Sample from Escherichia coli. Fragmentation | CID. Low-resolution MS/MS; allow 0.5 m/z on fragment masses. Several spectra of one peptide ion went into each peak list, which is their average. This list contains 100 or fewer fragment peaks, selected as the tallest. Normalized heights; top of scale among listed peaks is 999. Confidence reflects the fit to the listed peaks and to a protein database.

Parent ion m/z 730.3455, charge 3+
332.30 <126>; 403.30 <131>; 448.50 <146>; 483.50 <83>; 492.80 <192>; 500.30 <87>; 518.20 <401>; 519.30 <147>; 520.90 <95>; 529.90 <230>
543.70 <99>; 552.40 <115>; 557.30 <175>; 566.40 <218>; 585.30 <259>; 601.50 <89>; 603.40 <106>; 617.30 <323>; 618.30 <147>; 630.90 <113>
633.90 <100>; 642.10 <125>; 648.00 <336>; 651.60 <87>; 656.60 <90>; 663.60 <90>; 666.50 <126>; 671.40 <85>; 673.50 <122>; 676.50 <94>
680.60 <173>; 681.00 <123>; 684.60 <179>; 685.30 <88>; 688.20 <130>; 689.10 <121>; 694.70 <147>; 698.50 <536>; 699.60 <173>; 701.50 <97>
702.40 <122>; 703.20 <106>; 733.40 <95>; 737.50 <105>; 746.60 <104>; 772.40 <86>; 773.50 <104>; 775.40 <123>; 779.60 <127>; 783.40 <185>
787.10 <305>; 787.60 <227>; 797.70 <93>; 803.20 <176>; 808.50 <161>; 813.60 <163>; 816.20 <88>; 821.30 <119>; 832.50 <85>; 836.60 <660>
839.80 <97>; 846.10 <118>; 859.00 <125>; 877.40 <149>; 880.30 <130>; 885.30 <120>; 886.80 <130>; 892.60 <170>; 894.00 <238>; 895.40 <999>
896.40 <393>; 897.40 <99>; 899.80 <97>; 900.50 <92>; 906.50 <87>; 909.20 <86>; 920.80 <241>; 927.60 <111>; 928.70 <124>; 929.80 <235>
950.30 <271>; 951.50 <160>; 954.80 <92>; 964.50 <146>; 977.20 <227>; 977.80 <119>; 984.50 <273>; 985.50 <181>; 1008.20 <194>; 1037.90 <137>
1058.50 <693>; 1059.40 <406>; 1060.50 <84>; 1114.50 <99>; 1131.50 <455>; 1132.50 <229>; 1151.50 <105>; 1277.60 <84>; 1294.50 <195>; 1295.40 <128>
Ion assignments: 403.30 (y3) | 518.20 (y4) | 617.30 (y5) | 895.40 (y7) | 1058.50 (y8) | 603.40 (y9^2) | 746.60 (y12^2) | 585.30 (b6) | 698.50 (b7) | 984.50 (b10) | 492.80 (b10^2) | 1131.50 (b11) | 566.40 (b11^2) | 1294.50 (b12) | 648.00 (b12^2) | 787.10 (b14^2) | 836.60 (b15^2) | 894.00 (b16^2) | 1008.20 (b18^2) | 877.40 (y7-H2O) | 557.30 (a6 or b11-H2O^2) | 519.30 (y4 iso1) | 618.30 (y5 iso1) | 699.60 (b7 iso1) | 896.40 (y7 iso1) | 985.50 (b10 iso1) | 1059.40 (y8 iso1) | 1132.50 (b11 iso1) | 1295.40 (b12 iso1)
Proposed sequence: M[Oxidation]AIGPVIDNGFYYDVDLDR - 99%
Modified residues: oxidation on M1; Molecular formula: C98H145N23O32S; Backbone bonds with an ion: 9 of 18; Species: Escherichia coli